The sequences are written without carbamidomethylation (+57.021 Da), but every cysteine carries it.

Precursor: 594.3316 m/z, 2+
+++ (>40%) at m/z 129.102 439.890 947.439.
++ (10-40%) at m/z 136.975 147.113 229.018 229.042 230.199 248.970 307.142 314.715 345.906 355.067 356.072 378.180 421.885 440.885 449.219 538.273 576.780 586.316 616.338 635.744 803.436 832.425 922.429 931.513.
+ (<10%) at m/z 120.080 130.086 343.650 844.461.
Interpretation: KQQQLLAACK - 90%
Elemental formula: C50H90N16O15S
Calculated monoisotopic mass: 1186.6492 Da
Share of listed intensity explained: 28%
Bonds covered: 6 of 9
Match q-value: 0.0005
Species: Homo sapiens
Order not fixed by the main ion series: K1-Q2, Q4-L6
Peak labels:
  147.11 y1+
  307.14 y2+
  378.18 y3+
  449.22 y4+
  803.44 y7+
  931.51 y8+
  129.10 y1-H2O+
  130.09 y1-NH3+

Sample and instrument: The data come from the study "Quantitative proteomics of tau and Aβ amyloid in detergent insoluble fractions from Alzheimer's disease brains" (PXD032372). Sampled organism(s): Homo sapiens. Conditions of this sample: material: frontal cortex; clinical group: Alzheimer's disease. Digestion enzyme: trypsin. MS2 spectra: HCD, acquired on Orbitrap Eclipse.